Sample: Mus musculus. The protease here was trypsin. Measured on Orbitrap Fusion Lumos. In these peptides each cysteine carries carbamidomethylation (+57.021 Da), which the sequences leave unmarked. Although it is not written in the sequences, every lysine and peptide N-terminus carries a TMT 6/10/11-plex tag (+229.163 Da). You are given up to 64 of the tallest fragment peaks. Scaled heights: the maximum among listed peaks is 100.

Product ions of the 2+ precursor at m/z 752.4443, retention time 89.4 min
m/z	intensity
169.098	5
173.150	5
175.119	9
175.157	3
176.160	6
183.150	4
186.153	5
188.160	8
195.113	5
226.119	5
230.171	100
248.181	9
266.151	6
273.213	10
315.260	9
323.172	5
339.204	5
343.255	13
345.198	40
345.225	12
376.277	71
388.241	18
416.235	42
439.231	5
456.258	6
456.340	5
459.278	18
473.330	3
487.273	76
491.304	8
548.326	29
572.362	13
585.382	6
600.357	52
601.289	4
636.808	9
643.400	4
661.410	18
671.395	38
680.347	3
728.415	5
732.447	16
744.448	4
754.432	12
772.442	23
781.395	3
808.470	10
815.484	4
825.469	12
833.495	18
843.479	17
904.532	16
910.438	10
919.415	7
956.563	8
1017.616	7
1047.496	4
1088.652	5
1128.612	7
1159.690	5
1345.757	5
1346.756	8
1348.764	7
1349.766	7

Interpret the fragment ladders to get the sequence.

The precursor is at m/z 752.4443, its charge is 2+, and its neutral mass is 1502.874 Da.

The y ions, taken from the C-terminus, build up from water plus a proton (19.018):
y1 376.277: +357.259 = K(+229.16)
y2 491.304: +115.027 = D
y3 548.326: +57.022 = G
y4 661.410: +113.084 = L/I
y5 732.447: +71.037 = A
y6 833.495: +101.048 = T
y7 904.532: +71.037 = A
y8 1017.616: +113.084 = L/I
y9 1088.652: +71.036 = A
y10 1159.690: +71.038 = A
MH+ minus the last y ion: 344.19 = D with the terminal +229.16

b ions read from the N-terminal end; the starting point is a proton (1.007):
b1 345.198: +344.191 = D with the terminal +229.16
b2 416.235: +71.037 = A
b3 487.273: +71.038 = A
b4 600.357: +113.084 = L/I
b5 671.395: +71.038 = A
b6 772.442: +101.047 = T
b7 843.479: +71.037 = A
b8 956.563: +113.084 = L/I
b10 1128.612: +172.049 = tentatively D + G, order unknown
Last b ion to MH+ minus water: 357.26 = K(+229.16)

matched_peptide = DAALATALGDK; calculated_mass = 1502.871 Da. The steps do not tell L from I, so the letters chosen there are not shown by the ladders.

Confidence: 99%
Peaks accounted for:
y1	376.277
y2	491.304
y3	548.326
y4	661.410
y5	732.447
y6	833.495
y7	904.532
y8	1017.616
y9	1088.652
y10	1159.690
b1	345.198
b2	416.235
b3	487.273
b4	600.357
b5	671.395
b6	772.442
b7	843.479
b8	956.563
b10	1128.612
y4-H2O	643.400
y6-H2O	815.484
b6-H2O	754.432
b7-H2O	825.469
a2	388.241
a3	459.278
a4	572.362
a6	744.448
cleaved tag	230.171